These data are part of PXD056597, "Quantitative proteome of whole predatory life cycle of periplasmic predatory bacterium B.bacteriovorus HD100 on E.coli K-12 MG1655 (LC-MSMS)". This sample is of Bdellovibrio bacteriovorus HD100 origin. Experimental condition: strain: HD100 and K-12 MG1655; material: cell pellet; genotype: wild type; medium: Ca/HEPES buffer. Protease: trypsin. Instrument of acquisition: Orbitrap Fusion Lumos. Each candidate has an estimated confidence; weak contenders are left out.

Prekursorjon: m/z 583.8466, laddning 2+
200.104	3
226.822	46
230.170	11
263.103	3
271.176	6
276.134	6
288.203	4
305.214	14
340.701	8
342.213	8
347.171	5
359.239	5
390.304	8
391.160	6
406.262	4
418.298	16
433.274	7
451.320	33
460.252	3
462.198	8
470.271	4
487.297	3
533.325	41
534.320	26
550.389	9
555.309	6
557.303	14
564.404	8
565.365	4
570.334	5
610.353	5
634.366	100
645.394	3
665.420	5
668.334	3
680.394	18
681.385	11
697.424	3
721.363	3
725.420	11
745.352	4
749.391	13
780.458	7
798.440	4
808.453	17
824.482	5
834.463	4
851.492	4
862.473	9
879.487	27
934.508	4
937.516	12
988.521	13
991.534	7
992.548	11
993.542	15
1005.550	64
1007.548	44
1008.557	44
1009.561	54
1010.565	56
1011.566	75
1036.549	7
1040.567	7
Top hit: (+304.21)-IDFQAIR
Conf.: 0.99
Other contenders: -
Modifications: a TMTpro tag on the N-terminus
Chemical formula: C47[13C]7H88N12[15N]2O14
Cleavages seen: 5 of 6
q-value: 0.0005
From protein: ABC transporter permease (sufB, Q6MRA6)
Location: 78-84
Organism: Bdellovibrio bacteriovorus
Neutral mass: 1165.679 Da
Order taken from the database: I6-R7
Ion assignments:
| m/z | ion |
|---|---|
| 634.366 | y(5) |
| 533.325 | b(2) |
| 879.487 | b(5) |
| 680.394 | b(3) |
| 808.453 | b(4) |
| 418.298 | b(1) |
| 305.214 | tag ion |
| 749.391 | y(6) |
| 390.304 | a(1) |
| 342.213 | y(3)-17 |
| 462.198 | int. DFQA |
| 780.458 | a(4) |
| 391.160 | int. DFQ |
| 271.176 | y(2)-17 |
| 347.171 | int. FQA |
| 359.239 | y(3) |
| 288.203 | y(2) |
| 851.492 | a(5) |
| 470.271 | y(4)-17 |
| 487.297 | y(4) |
Probably mixed in: (+304.21)-SYIGVQIQPGLDR (3+), giving y(4) 460.252, b(2) 555.309, y(5) 557.303, y(7) 798.440, b(5) 824.482